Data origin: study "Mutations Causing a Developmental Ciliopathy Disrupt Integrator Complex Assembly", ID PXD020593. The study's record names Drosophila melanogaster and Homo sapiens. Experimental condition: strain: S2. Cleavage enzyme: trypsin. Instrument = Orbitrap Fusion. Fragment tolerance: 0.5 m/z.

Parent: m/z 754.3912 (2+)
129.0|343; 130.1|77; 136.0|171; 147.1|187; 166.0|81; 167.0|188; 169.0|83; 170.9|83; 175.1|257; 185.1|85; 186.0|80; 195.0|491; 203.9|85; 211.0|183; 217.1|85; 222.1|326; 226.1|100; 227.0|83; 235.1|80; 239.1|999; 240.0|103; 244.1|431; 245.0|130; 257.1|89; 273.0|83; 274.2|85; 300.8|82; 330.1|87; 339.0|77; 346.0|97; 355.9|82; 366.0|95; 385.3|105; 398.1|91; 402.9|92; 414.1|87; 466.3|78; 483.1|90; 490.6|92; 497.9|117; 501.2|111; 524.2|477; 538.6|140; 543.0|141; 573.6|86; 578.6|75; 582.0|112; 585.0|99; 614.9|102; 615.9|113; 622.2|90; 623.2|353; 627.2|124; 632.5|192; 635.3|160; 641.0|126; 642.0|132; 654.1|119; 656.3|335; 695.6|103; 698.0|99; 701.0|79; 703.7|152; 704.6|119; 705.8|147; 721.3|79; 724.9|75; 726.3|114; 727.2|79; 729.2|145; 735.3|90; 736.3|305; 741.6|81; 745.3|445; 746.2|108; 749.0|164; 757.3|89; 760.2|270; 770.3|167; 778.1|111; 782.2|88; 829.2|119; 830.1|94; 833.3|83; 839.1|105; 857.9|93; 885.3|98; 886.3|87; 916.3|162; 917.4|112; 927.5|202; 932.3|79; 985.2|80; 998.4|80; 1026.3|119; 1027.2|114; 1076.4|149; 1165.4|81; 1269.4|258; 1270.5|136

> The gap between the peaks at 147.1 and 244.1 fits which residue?
The two peaks differ by 97.0; this matches proline (P), residue mass 97.1.

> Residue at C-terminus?
K (lysine).

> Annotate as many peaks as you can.
147.1: y1; 244.1: y2; 414.1: y4; 770.3: y7; 885.3: y8; 998.4: y9; 635.3: y12++; 239.1: b2; 623.2: b6; 129.0: y1-H2O; 226.1: y2-H2O; 721.3: b7-NH3; 1076.4: b10-H2O; 211.0: a2; 745.3: precursor-H2O++

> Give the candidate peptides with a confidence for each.
THPSSIDQVEAVPK
Confidence: 99%

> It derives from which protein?
Protein MBD-R2 (MBD-R2, Q9VGA4, Drosophila melanogaster), residues 686 to 699.

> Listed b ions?
b2 and b6.

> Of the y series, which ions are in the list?
y1, y2, y4, y7, y8, y9 and y12.

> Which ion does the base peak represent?
Assignment for m/z 239.1: b2, i.e. the first 2 residues (TH), charge 1+.